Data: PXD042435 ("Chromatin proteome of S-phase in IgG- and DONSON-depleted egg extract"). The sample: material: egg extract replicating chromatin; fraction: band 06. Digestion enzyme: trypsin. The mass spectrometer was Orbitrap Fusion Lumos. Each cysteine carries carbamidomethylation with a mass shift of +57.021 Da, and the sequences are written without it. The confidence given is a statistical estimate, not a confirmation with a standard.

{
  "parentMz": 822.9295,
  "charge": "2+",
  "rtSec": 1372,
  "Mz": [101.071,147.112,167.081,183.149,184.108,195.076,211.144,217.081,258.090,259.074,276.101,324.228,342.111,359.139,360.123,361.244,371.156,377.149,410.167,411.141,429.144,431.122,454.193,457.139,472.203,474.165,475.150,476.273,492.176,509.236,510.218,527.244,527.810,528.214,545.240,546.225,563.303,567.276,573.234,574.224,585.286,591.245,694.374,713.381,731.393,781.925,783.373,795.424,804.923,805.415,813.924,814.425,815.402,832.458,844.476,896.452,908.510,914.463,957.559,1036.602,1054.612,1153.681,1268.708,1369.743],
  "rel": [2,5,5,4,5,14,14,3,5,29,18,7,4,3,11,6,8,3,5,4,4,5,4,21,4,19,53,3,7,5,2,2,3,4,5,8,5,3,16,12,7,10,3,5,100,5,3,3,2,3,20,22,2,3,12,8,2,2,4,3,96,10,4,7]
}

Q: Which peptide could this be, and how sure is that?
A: QM[Oxidation]TDVPLIPASDTLK
Conf.: 0.99

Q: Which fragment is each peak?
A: {"a1": 101.07, "y1": 147.11, "internal PL-CO": 183.15, "internal PL": 211.14, "internal TD": 217.08, "b2-H2O": 258.09, "b2-NH3": 259.07, "b2": 276.10, "internal PLI": 324.23, "b3-H2O": 359.14, "b3-NH3": 360.12, "y3": 361.24, "internal PASD": 371.16, "b3": 377.15, "internal PASDT": 472.20, "b4-H2O": 474.17, "b4-NH3": 475.15, "y4": 476.27, "b4": 492.18, "b5-CH4SO": 527.24, "y10 2+": 527.81, "y5": 563.30, "b5-H2O": 573.23, "internal PASDTL": 585.29, "b5": 591.25, "y7-H2O": 713.38, "y7": 731.39, "b7-H2O": 783.37, "precursor-H2O 2+": 813.92, "precursor-H2O 2+ isotope": 814.43, "y8": 844.48, "b8-H2O": 896.45, "b8": 914.46, "y9": 957.56, "y10-H2O": 1036.60, "y10": 1054.61, "y11": 1153.68, "y12": 1268.71}

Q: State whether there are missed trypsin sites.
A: No, none.

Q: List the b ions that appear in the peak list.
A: b2, b3, b4, b5 and b8.

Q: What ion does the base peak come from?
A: The peak at m/z 731.393 is assigned to y7, which represents the last 7 residues (PASDTLK), charge 1+.